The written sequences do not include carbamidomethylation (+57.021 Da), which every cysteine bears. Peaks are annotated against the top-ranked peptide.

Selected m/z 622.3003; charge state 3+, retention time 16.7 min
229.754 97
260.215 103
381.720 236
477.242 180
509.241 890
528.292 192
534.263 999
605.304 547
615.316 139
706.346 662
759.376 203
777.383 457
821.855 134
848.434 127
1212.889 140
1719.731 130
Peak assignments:
mz,ion
477.24,y5
509.24,b11++
528.29,b5
534.26,y6
605.30,y7
615.32,b6
706.35,y8
759.38,b8
777.38,y9
848.43,y10
Rank 1: RGNSLSSGSNGAATAGGSTGR (prob. 0.90)
Monoisotopic mass: 1863.8783 Da | Explained intensity: 84% | Cleavages seen: 9 of 20 | Taxon: Toxoplasma gondii | Neutral mass: 1863.879 Da | Stretches of unproven order: R1-L5, S7-G8, S9-G11, G17-R21

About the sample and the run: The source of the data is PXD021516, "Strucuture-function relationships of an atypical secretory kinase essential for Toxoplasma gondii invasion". This sample is of Toxoplasma gondii GT1 origin. Proteins were cut into peptides with trypsin. The instrument was Q Exactive Plus.